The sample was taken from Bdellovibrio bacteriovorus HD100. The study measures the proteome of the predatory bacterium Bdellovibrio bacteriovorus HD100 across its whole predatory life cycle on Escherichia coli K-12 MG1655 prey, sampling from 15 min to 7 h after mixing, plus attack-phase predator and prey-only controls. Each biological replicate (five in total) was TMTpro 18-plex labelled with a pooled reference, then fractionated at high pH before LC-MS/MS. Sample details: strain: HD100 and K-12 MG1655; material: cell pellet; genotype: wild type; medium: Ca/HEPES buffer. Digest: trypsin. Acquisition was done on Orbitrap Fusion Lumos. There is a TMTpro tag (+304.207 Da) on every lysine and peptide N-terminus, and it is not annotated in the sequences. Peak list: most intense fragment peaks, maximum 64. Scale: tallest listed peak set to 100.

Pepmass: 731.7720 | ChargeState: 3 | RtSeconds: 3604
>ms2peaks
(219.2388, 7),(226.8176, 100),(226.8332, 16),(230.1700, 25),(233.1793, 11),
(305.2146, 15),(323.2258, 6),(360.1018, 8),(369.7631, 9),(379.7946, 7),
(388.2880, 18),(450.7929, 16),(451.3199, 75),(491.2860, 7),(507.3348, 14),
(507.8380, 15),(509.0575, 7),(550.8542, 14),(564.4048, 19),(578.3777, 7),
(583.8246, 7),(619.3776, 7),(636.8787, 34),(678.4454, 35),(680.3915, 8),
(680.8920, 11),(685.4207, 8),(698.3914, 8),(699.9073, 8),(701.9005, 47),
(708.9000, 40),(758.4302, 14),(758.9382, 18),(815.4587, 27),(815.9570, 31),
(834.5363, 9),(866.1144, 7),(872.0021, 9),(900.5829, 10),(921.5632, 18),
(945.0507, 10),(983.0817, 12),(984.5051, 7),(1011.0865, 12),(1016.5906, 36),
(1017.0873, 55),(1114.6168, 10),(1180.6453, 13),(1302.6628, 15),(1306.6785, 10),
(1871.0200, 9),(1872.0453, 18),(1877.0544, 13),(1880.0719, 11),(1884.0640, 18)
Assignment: KYLSGDSGVNIK [almost certain, 99%]
Mods: only the fixed ones; Chemical formula: C80[13C]21H168N18[15N]6O28; Calculated mass: 2192.2987 Da; Intensity explained: 45%; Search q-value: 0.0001; Protein's organism: Bdellovibrio bacteriovorus
Explained peaks: 305.2146 whole tag, 450.7929 b2++, 451.3199 y1, 507.3348 b3++, 507.8380 b3++ isotope, 550.8542 b4++, 564.4048 y2, 636.8787 b6++, 678.4454 y3, 680.3915 b7++, 680.8920 b7++ isotope, 699.9073 b8-H2O++, 708.9000 b8++, 758.4302 b9++, 758.9382 b9++ isotope, 815.4587 b10++, 815.9570 b10++ isotope, 834.5363 y5, 872.0021 b11++, 900.5829 b2, 921.5632 y6, 1180.6453 y9